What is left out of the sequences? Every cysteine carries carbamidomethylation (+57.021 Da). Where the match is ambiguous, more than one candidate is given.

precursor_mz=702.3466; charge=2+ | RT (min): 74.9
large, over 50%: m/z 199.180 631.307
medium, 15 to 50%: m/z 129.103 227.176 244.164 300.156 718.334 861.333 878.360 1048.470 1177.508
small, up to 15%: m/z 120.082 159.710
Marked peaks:
* 199.180 = a2
* 631.307 = y6
* 718.334 = y7
* 1048.470 = y10
* 129.103 = y1-H2O
* 227.176 = b2
* 878.360 = y8
* 1177.508 = y11
* 861.333 = y8-NH3
* 300.156 = internal LEG
Peptide matches:
  LLEGLCSPGSNEK	very likely, 90%
Mods: only the fixed ones
Share of listed intensity explained: 91%
Backbone bonds with an ion: 5 of 12
Neutral mass: 1402.679 Da

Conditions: Digestion protease: trypsin. The instrument used was Q Exactive.